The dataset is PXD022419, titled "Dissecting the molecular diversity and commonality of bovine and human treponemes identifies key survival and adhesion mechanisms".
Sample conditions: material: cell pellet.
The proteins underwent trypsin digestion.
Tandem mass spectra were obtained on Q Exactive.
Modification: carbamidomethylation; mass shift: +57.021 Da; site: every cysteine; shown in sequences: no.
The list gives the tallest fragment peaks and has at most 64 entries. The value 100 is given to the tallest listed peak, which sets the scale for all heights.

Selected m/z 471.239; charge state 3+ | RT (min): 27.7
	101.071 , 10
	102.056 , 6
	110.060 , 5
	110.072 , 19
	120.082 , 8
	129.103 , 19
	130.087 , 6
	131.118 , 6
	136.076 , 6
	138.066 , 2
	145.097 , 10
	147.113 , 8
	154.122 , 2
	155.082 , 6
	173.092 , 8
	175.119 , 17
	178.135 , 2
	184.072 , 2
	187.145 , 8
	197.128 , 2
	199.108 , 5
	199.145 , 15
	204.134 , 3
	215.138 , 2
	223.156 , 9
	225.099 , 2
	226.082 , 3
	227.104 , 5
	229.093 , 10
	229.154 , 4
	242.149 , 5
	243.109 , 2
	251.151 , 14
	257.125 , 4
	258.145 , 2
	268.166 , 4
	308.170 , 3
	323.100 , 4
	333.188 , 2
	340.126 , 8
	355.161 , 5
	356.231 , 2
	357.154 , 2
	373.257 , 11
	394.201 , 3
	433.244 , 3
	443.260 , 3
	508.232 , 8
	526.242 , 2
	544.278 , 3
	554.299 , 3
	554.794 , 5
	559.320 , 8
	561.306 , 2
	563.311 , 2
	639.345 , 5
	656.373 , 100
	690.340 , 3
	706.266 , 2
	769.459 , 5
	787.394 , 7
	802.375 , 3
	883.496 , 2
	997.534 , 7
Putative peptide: HLGMSVPEQSAQK
ID confidence: 99%
Modifications: none | Chemical formula: C59H98N18O20S | Backbone bonds with an ion: 8 of 12 | Order not shown by the fragments: H1-L2, M4-S5, S10-Q12
Fragment assignments: 101.07: immonium Q | 102.06: immonium E | 110.07: immonium H | 129.10: y1-H2O | 130.09: y1-NH3 | 147.11: y1 | 223.16: a2 | 251.15: b2 | 258.15: y2-NH3 | 308.17: b3 | 355.16: int PEQ | 394.20: y7++ | 433.24: y4 | 508.23: b5-H2O | 526.24: b5 | 544.28: y5-NH3 | 561.31: y5 | 690.34: y6 | 787.39: y7